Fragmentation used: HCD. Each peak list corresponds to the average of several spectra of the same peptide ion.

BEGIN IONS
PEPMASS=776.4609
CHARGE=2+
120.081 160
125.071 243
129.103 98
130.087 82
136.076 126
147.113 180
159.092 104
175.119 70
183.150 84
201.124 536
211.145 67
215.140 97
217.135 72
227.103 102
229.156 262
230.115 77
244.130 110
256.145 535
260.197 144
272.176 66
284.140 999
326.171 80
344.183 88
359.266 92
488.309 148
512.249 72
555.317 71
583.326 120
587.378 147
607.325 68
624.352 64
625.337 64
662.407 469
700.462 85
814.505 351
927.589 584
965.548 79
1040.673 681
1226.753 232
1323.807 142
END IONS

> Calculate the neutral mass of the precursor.
1550.907 Da; that is (m/z − 1.00728) times 2.

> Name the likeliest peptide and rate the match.
DIPWLLNIVEVLK (99%)

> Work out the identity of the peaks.
129.103  y1-H2O
130.087  y1-NH3
147.113  y1
159.092  imm(W)
183.150  internal IP-CO
201.124  a2
211.145  internal IP
256.145  internal PW-CO
260.197  y2
284.140  internal PW
326.171  b3
359.266  y3
488.309  y4
512.249  b4
587.378  y5
607.325  b5-H2O
624.352  internal PWLLN
625.337  b5
662.407  y11^2+
700.462  y6
814.505  y7
927.589  y8
965.548  b8
1040.673  y9
1226.753  y10
1323.807  y11

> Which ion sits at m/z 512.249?
The m/z 512.249 peak is b4, meaning the first 4 residues (DIPW), charge 1+.

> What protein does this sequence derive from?
Formate dehydrogenase, nitrate-inducible, cytochrome b556(Fdn) subunit (fdnI, P0AEK7), residues 85 to 97.

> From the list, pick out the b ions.
b3, b4, b5 and b8.

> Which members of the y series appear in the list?
y1, y2, y3, y4, y5, y6, y7, y8, y9, y10 and y11.